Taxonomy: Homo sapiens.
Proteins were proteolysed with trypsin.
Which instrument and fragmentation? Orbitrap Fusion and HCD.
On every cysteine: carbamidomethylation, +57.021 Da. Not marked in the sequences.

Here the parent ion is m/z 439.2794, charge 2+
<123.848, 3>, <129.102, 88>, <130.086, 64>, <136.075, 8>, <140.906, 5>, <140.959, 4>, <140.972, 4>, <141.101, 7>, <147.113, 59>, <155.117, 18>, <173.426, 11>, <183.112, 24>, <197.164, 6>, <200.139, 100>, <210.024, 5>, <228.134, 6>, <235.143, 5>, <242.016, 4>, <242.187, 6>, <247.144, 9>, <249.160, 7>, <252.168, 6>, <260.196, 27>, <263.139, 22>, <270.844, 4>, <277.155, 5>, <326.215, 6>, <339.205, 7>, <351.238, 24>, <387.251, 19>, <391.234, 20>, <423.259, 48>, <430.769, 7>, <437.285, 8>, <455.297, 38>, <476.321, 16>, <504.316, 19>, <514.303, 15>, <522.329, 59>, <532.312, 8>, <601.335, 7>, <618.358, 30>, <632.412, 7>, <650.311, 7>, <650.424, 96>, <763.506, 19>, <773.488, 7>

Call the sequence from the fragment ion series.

Precursor m/z 439.2794, charge 2+, neutral mass 876.544 Da.

y series, C-terminal residue first, counted from water plus a proton (19.018):
y1 147.113: +128.095 = K
y2 260.196: +113.083 = L/I
y3 423.259: +163.063 = Y
y4 522.329: +99.070 = V
y5 650.424: +128.095 = K
y6 763.506: +113.082 = L/I
Final y -> MH+: 114.05 = N

b-ion series, N-terminus onward, starting at 1.007 (a proton):
b2 228.134: +227.127 = a gap, perhaps A + R, or L/I + N, or Q + V
b4 455.297: +227.163 = a gap, perhaps K + V
b5 618.358: +163.061 = Y
The gap from the last b ion to the whole peptide (MH+, less water) is 241.18, which corresponds to a gap, perhaps K + L/I

It matches NLKVYIK, which is 876.543 Da by calculation. The ladders do not distinguish L from I.

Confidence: 0.99
Fragment assignments:
200.139,a2
650.424,y5
129.102,y1-H2O
130.086,y1-NH3
522.329,y4
147.113,y1
423.259,y3
455.297,b4
618.358,b5
260.196,y2
263.139,internal-VY
391.234,internal-KVY
504.316,y4-H2O
763.506,y6
136.075,imm. Y
437.285,b4-H2O
430.769,p-NH3²⁺
339.205,b3-NH3
601.335,b5-NH3
249.160,internal-YI-CO
228.134,b2
242.187,y2-H2O
277.155,internal-YI
235.143,internal-VY-CO